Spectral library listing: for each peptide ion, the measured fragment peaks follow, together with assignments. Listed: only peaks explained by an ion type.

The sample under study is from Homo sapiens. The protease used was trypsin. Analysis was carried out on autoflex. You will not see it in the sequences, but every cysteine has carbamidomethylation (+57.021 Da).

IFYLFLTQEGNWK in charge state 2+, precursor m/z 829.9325
[
• 261.156 → 34 (b2);
• 333.188 → 18 (y2);
• 424.221 → 55 (b3);
• 509.309 → 21 (a4);
• 537.301 → 46 (b4);
• 571.287 → 32 (internal FYLF);
• 633.296 → 17 (y5);
• 656.380 → 9 (a5);
• 684.372 → 33 (b5);
• 744.327 → 13 (y6-NH3);
• 761.349 → 33 (y6);
• 845.379 → 18 (y7-NH3);
• 862.402 → 51 (y7);
• 975.486 → 100 (y8);
• 1122.556 → 57 (y9);
• 1123.560 → 64 (y9 13C);
• 1218.623 → 9 (y10-NH3);
• 1235.648 → 9 (y10)
]
Match confidence: very strong, 99%